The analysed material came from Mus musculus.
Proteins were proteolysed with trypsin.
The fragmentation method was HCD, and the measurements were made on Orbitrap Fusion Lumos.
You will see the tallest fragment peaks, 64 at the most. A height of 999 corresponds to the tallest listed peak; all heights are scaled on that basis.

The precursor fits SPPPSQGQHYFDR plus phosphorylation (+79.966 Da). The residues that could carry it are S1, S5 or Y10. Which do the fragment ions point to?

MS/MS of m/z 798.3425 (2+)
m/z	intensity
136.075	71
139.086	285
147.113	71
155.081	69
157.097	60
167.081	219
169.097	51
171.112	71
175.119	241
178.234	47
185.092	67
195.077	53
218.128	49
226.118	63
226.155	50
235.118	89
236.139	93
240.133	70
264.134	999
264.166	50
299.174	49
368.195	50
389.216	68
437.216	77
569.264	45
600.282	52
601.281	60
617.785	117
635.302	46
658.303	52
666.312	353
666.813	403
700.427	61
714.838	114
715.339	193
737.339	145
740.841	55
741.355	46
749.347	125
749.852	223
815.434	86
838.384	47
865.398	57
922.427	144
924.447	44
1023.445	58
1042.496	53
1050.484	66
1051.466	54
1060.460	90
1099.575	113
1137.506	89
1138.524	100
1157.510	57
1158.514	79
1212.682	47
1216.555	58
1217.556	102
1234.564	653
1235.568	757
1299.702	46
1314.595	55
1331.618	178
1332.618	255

Answer: S1 (S(ph)PPPSQGQHYFDR). What is seen for y11 2+ at 666.312, y10 at 1234.564 and y11 at 1331.618 fits S1 and does not fit S5. ion(s): y11 2+ at 666.312, y10 at 1234.564 and y11 at 1331.618 | fits: S1 | does not fit: Y10.

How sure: 90%
Assigned peaks:
136.075,immonium Y
157.097,internal-PS-CO
167.081,b2-H3PO4
175.119,y1
185.092,internal-PS
264.134,b3-H3PO4
437.216,y3
569.264,y9 2+
600.282,y4
617.785,y10 2+
666.312,y11 2+
666.813,y11 2+ 13C
714.838,y12 2+
715.339,y12 2+ 13C
737.339,y5
749.347,prec-H3PO4 2+
749.852,prec-H3PO4 2+ 13C
865.398,y6
922.427,y7
1050.484,y8
1137.506,y9
1216.555,y10-H2O
1234.564,y10
1235.568,y10 13C
1314.595,y11-NH3
1331.618,y11
1332.618,y11 13C